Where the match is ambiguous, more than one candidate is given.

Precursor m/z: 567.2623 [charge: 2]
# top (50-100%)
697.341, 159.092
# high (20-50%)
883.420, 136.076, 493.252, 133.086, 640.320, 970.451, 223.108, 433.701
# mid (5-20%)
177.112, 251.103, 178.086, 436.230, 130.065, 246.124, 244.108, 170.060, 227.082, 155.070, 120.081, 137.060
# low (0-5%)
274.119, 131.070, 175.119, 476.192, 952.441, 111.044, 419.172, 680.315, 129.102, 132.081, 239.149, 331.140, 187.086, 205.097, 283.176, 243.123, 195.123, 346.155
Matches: {"YSWGFGGFGR": 0.99}
PTMs: none | Molecular formula: C55H68N14O13 | Taxon: Drosophila melanogaster | Termini: one end was not made by the enzyme
Fragment ions: 697.34 -> y7; 159.09 -> immonium W; 883.42 -> y8; 136.08 -> immonium Y; 493.25 -> y5; 640.32 -> y6; 970.45 -> y9; 223.11 -> a2; 433.70 -> y8-NH3++; 251.10 -> b2; 436.23 -> y4; 246.12 -> internal-SW-CO; 244.11 -> internal-WG; 120.08 -> immonium F; 274.12 -> internal-SW; 175.12 -> y1; 476.19 -> b4-H2O; 952.44 -> y9-H2O; 419.17 -> b3-H2O; 680.32 -> y7-NH3; 331.14 -> internal-SWG; 205.10 -> internal-GF

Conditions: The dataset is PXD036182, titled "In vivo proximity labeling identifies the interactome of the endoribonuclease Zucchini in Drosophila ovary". The biological material was derived from Drosophila melanogaster. The sample: material: ovary; extract: streptavidin-enriched biotinylated peptides. Enzyme: trypsin. Note that the data were acquired on Orbitrap Eclipse with HCD fragmentation.